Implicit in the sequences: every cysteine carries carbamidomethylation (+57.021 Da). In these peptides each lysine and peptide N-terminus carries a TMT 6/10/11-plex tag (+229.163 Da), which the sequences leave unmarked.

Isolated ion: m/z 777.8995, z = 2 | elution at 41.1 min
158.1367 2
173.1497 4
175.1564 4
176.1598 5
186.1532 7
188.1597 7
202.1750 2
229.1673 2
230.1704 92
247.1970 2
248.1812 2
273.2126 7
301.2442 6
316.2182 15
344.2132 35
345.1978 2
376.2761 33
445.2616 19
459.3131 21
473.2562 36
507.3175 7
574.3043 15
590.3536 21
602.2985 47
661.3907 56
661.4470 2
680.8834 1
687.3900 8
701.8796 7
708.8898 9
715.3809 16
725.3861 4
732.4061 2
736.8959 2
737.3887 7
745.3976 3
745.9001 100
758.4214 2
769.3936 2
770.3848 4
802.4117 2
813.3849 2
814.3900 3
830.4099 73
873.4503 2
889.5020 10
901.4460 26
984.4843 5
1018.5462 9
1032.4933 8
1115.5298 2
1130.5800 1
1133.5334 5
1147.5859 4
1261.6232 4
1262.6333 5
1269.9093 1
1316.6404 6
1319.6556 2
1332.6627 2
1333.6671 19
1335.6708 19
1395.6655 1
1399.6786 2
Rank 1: NEELDAM(ox)MK
P(correct): 85%
Other candidates: NEELDAMM(ox)K (15%)
Modified residues: oxidation on M7 | Molecular formula: C59[13C]8H113N13[15N]2O22S2 | Matched intensity: 77% | Backbone bonds with an ion: 8 of 8 | Measured neutral mass: 1553.784 Da | Order taken from the database: none
Peak assignments (top candidate):
m/z 745.9001: precursor-CH4SO²⁺
m/z 230.1704: cleaved tag
m/z 830.4099: b5
m/z 661.3907: y4-CH4SO
m/z 602.2985: b3
m/z 473.2562: b2
m/z 344.2132: b1
m/z 376.2761: y1
m/z 901.4460: b6
m/z 590.3536: y3-CH4SO
m/z 445.2616: a2
m/z 715.3809: b4
m/z 574.3043: a3
m/z 316.2182: a1
m/z 889.5020: y6-CH4SO
m/z 1018.5462: y7-CH4SO
m/z 687.3900: a4
m/z 507.3175: y2
m/z 984.4843: b7-CH4SO
m/z 1147.5859: y8-CH4SO
m/z 725.3861: y4
m/z 1115.5298: b8-CH4SO
m/z 873.4503: a6
m/z 813.3849: b5-NH3
m/z 802.4117: a5

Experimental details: organism=Mus musculus. Sample details: strain: C57BL/6 background; material: tibialis anterior muscle; health: mixed: healthy and Duchenne muscular dystrophy models; multiplexed genotypes: wild type, mdx, mdx52 (3 mice each); fraction: IEF fraction 24. The digesting enzyme was trypsin. Instrument: Q Exactive (fragmentation by HCD).